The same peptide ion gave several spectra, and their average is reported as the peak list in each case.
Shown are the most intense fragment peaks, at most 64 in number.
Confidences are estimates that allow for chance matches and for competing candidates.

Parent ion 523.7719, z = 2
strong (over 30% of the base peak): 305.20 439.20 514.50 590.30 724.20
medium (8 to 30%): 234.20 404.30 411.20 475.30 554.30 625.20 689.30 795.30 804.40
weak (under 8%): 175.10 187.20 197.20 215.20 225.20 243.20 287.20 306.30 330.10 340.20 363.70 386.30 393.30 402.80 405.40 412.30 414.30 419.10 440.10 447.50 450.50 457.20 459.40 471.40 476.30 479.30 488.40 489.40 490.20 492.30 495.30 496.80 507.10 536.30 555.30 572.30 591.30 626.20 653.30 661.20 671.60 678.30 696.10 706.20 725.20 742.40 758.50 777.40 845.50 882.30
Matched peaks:
ion	m/z
y2	234.20
y3	305.20
y4	404.30
y5	475.30
y6	590.30
y7	689.30
y8	804.40
y8^2+	402.80
b2-H2O	225.20
b3-H2O	340.20
b4-H2O	439.20
b5-H2O	554.30
b6-H2O	625.20
b8-H2O	795.30
b9-H2O	882.30
a2	215.20
precursor-H2O^2+	514.50
y4 M+1	405.40
b4-H2O M+1	440.10
y5 M+1	476.30
b5-H2O M+1	555.30
y6 M+1	591.30
b6-H2O M+1	626.20
First choice: ELDVDAVASK [confident, 99%]
Monoisotopic mass: 1045.5292 Da; From protein: Carbamoyl phosphate synthase arginine-specific large chain, mitochondrial (arg4, O94313); Organism: Schizosaccharomyces pombe

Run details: Species: Schizosaccharomyces pombe. For these spectra the fragmentation method was CID. Fragment tolerance: 0.5 m/z.